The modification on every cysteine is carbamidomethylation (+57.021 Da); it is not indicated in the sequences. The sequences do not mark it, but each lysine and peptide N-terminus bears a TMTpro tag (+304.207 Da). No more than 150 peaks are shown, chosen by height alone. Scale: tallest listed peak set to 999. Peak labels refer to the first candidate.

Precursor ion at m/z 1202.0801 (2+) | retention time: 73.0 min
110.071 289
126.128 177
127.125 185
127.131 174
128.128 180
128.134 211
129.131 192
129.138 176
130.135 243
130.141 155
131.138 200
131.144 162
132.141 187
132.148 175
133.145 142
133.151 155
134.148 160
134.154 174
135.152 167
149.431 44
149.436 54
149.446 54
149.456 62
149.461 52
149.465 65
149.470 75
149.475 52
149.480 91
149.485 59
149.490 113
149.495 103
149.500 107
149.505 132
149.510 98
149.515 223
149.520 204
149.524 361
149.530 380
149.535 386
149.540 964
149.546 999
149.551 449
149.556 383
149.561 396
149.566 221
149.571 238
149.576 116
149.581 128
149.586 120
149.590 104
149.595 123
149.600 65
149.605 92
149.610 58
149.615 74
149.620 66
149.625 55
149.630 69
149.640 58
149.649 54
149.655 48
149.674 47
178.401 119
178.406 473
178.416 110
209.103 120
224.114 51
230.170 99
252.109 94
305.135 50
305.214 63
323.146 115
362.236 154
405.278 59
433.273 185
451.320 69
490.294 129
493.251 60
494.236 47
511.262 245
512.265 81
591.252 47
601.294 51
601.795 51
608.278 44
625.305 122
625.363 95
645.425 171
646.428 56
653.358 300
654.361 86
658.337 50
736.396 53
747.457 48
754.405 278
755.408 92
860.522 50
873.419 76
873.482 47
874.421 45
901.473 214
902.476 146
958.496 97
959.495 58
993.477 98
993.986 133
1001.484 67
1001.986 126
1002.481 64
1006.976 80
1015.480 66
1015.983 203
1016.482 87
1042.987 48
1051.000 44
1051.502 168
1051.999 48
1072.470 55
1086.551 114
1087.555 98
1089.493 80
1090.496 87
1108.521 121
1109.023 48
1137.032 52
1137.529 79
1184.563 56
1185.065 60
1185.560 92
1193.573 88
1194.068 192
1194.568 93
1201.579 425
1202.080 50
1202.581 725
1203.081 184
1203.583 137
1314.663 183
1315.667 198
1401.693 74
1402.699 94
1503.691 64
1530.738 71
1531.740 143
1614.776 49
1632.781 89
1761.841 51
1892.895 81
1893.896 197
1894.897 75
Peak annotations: imm H 110.071, reporter 126.128, reporter 127.125, reporter 127.131, reporter 128.128, reporter 128.134, reporter 129.131, reporter 129.138, reporter 130.135, reporter 130.141, reporter 131.138, reporter 131.144, reporter 132.141, reporter 132.148, reporter 133.145, reporter 133.151, reporter 134.148, reporter 134.154, reporter 135.152, whole tag 305.214, NHA internal 323.146, b1 362.236, a2 405.278, b2 433.273, b3 490.294, y5-NH3 494.236, y5 511.262, y5 isotope 512.265, y6-NH3 608.278, y6 625.305, a4 625.363, b4 653.358, b4 isotope 654.361, b5-H2O 736.396, b5 754.405, b5 isotope 755.408, y8 873.419, a6 873.482, y8 isotope 874.421, b6 901.473, b6 isotope 902.476, b7 958.496, b7 isotope 959.495, b16-NH3^2+ 1006.976, b16^2+ 1015.480, b17^2+ 1051.000, y10-NH3 1072.470, b8 1086.551, b8 isotope 1087.555, y10 1089.493, y10 isotope 1090.496, b9-NH3 1184.563, parent-NH3^2+ 1193.573, parent-NH3^2+ isotope 1194.068, parent-NH3^2+ 2nd isotope 1194.568, parent^2+ 1202.080, b10 1314.663, b10 isotope 1315.667, b11 1401.693, b11 isotope 1402.699, b12 1530.738, b14-NH3 1761.841, b15 1892.895
Candidates:
  GAGYTFGQDISETFNHANGL: 0.99
Calculated mass: 2402.1463 Da
Mass error: -0.3 ppm
Share of listed intensity explained: 39%
Bonds covered: 15 of 19
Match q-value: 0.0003
Measured neutral mass: 2402.146 Da
Order not shown by the fragments: D9-I10, T13-F14, N18-L20

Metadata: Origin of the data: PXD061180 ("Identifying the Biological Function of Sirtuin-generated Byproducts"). The analysed material came from Homo sapiens. Experimental condition: strain: HCT116; material: cell lysate; extract: soluble fraction after 48-58 °C heat gradient; multiplexed treatments: water control, O-acetyl-ADP-ribose, ADP-ribose, nicotinamide, NAD, AMP (1 mM each). The protease here was trypsin. Tandem mass spectra were obtained on Orbitrap Fusion Lumos by means of HCD fragmentation.